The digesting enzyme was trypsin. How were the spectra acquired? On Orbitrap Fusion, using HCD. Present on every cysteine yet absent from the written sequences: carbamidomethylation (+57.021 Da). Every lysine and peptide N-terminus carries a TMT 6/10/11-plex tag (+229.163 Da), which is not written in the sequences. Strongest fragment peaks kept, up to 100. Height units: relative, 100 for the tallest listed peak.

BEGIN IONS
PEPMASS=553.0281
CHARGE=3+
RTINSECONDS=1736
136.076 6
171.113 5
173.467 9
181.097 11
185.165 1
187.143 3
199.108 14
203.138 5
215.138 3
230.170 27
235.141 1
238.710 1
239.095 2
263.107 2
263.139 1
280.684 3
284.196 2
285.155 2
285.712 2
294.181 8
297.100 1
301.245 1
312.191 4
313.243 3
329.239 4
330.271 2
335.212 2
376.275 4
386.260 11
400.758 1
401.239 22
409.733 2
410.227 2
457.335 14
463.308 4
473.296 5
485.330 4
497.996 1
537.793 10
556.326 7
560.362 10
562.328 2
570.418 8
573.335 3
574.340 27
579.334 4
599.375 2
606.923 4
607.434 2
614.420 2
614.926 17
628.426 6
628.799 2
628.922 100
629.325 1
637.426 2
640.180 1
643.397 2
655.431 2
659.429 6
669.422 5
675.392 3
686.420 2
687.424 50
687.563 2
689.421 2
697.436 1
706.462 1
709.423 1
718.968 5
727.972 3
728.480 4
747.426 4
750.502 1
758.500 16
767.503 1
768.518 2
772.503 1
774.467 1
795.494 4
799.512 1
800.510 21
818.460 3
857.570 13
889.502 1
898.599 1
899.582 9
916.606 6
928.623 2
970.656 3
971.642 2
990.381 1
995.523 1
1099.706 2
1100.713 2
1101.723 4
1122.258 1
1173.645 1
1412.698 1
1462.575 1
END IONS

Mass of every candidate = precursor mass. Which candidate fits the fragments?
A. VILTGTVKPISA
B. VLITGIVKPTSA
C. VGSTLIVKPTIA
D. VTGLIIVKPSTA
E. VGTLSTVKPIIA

C. Matched b and y ions per candidate: 1 for A, 1 for B, 14 for C, 1 for D and 6 for E.

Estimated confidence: 99%
Matched peaks:
int(PT-CO) 171.113
int(PT-H2O) 181.097
int(TL-CO) 187.143
int(PT) 199.108
y2 203.138
int(TL) 215.138
tag ion 230.170
int(PTI-H2O) 294.181
a1 301.245
int(PTI) 312.191
b1 329.239
b2 386.260
y4 401.239
int(VK) 457.335
b3 473.296
b4-H2O 556.326
int(IVK) 570.418
b4 574.340
b8(2+) 628.922
int(VKPT) 655.431
a5 659.429
b5-H2O 669.422
b5 687.424
b10-H2O(2+) 718.968
b10(2+) 727.972
b10(2+) M+1 728.480
y5 758.500
b6 800.510
y6 857.570
b7 899.582
y7 970.656